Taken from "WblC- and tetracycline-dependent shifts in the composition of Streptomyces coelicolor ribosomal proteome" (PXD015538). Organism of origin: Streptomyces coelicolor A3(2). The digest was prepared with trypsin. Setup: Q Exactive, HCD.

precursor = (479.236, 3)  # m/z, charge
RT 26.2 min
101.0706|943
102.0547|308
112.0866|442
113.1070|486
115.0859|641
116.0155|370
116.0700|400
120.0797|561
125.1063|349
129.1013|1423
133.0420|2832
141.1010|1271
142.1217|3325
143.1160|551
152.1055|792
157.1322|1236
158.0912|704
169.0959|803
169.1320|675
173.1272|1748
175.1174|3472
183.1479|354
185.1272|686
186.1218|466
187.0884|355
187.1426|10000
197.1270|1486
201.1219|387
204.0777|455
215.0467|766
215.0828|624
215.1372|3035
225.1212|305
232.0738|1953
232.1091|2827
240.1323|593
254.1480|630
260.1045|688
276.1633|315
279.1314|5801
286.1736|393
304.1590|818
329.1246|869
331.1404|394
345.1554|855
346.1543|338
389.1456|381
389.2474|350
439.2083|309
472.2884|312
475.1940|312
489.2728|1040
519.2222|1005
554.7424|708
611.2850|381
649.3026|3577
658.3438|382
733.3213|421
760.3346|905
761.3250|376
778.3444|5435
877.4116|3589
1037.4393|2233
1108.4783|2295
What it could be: {"ITLAC(+57.02)VEC(+57.02)K(+57.02)ER": "strong, 90%"}
PTMs: carbamidomethylation on C5, carbamidomethylation on C8 and carbamidomethylation on K9
Calculated mass: 1434.6959 Da
Backbone bonds with an ion: 9 of 10
Source protein: Large ribosomal subunit protein bL33B (rpmG2, P66233)
Neutral mass: 1434.686 Da
Annotation: a2 187.1426, y5 778.3444, y6 877.4116, y4 649.3026, y1 175.1174, b2 215.1372, immonium C(cam) 133.0420, internal C(+57.02)V-28 232.1091, y8 1108.4783, y7 1037.4393, internal AC(+57.02) 232.0738, b2-18 197.1270, internal LA-28 157.1322, y3 489.2728, y7^2+ 519.2222, y5-18 760.3346, internal LAC(+57.02) 345.1554, y2 304.1590, y8^2+ 554.7424, y1-17 158.0912, internal C(+57.02)V 260.1045, internal LA 185.1272, internal AC(+57.02)-28 204.0777, immonium R-17 112.0866, internal AC(+57.02)V 331.1404, internal TLA 286.1736, internal C(+57.02)VE 389.1456, y9^2+ 611.2850, y5-17 761.3250, internal C(+57.02)K(+57.02) 346.1543, internal EC(+57.02)K(+57.02) 475.1940, y6^2+ 439.2083, immonium E 102.0547